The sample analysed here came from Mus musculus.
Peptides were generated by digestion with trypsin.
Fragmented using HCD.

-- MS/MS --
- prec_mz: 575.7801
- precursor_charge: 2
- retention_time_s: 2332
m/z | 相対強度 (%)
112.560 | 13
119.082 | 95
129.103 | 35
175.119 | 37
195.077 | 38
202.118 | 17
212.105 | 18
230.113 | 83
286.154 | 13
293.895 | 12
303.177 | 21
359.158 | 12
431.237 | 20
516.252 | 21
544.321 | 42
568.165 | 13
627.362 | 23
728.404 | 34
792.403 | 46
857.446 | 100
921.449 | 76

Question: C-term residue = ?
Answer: That is arginine (R).

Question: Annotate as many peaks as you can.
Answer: 175.119 -> y1, 303.177 -> y2, 431.237 -> y3, 544.321 -> y4, 792.403 -> y6, 921.449 -> y7, 230.113 -> b2, 359.158 -> b3, 286.154 -> y2-17, 627.362 -> y5-64, 728.404 -> y6-64, 857.446 -> y7-64, 516.252 -> y8-18^2+, 212.105 -> b2-18, 202.118 -> a2

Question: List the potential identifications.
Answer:
1) TQETM[+15.9949]LQQR, good

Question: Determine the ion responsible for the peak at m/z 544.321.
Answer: The peak at m/z 544.321 is assigned to y4, which represents the last 4 residues (LQQR), charge 1+.

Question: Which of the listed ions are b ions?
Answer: b2 and b3.